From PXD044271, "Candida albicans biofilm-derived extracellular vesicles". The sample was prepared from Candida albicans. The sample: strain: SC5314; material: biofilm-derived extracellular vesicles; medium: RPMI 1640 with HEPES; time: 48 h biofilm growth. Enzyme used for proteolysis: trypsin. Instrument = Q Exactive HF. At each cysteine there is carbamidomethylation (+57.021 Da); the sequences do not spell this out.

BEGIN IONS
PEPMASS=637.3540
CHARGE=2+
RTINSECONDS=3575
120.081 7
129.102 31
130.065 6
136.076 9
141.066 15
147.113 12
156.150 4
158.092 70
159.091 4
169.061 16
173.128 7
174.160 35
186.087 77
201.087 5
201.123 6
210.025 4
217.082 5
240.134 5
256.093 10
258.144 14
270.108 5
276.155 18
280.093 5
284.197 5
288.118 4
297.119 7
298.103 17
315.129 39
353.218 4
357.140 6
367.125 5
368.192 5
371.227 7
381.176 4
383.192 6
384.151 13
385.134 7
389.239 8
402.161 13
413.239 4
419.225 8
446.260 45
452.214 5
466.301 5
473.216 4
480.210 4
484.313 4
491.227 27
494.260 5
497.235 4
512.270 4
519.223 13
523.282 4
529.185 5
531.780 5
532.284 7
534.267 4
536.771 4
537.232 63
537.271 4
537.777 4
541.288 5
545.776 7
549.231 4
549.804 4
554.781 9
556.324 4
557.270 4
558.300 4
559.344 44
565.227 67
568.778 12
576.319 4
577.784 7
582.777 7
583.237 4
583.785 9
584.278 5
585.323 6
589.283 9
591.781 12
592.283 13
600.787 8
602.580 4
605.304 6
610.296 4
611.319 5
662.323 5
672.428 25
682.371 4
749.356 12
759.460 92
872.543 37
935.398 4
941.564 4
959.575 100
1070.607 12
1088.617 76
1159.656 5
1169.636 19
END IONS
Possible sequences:
  NAESLSILGIEK (0.99)
Elemental formula: C55H96N14O20
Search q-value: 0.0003
Protein: dihydrolipoyllysine-residue succinyltransferase (KGD2, A0A1D8PTH3)
Protein positions: 322-333
Protein's organism: Candida albicans
Observed mass: 1272.693 Da
Order taken from the database: none
Peak labels: y1 147.113; y2 276.155; y3 389.239; y4 446.260; y5 559.344; y6 672.428; y7 759.460; y8 872.543; y9 959.575; y10 1088.617; y11 1159.656; b2 186.087; b3 315.129; b4 402.161; y1-H2O 129.102; y2-H2O 258.144; y3-H2O 371.227; y9-H2O 941.564; y10-H2O 1070.607; b2-NH3 169.061; b3-H2O 297.119; b3-NH3 298.103; b4-H2O 384.151; b4-NH3 385.134; b5-H2O 497.235; a2 158.092; internal-SL-CO 173.128; internal-AE 201.087; internal-SL 201.123; internal-ES 217.082; internal-AES-H2O 270.108; internal-ILG 284.197; internal-AES 288.118; internal-LGIE 413.239